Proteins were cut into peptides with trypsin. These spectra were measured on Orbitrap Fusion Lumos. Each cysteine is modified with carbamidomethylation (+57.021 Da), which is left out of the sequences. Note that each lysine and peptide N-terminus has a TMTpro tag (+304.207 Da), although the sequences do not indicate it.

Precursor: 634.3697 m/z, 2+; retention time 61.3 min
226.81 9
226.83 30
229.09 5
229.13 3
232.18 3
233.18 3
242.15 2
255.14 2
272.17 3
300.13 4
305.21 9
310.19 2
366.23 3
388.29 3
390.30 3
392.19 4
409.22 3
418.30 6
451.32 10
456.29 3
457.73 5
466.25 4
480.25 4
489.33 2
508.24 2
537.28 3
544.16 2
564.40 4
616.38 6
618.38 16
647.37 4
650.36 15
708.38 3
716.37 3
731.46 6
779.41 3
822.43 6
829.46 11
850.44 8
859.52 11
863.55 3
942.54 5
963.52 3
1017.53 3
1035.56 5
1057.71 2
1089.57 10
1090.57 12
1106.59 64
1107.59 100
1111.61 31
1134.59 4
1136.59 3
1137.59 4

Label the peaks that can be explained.
- y3, 409.22
- y4, 537.28
- y5, 650.36
- y6, 779.41
- y7, 850.44
- b1, 418.30
- b2, 489.33
- b3, 618.38
- b4, 731.46
- b5, 859.52
- y2-NH3, 229.13
- y3-NH3, 392.19
- a1, 390.30
- whole tag, 305.21

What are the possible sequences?
1) LAELQYAR | very high, 99%

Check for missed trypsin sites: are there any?
None.

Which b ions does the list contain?
b1, b2, b3, b4 and b5.

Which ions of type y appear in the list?
y3, y4, y5, y6 and y7.

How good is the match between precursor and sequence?
The error is -0.7 ppm, given a calculated m/z of 634.3701.